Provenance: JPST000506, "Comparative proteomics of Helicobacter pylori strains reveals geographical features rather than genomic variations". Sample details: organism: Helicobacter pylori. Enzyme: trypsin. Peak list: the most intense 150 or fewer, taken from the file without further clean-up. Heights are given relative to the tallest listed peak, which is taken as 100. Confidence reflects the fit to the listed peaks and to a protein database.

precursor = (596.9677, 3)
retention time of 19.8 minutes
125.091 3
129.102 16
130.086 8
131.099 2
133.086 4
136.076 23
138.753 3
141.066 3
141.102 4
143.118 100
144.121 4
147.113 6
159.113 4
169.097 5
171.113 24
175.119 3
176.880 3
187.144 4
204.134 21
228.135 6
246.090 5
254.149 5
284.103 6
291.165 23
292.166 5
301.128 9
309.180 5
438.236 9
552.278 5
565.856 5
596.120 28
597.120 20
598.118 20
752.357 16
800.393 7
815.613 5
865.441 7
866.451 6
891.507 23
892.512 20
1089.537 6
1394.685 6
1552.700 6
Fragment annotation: nothing assigned
Candidates, best first: unknown
Neutral mass: 1787.881 Da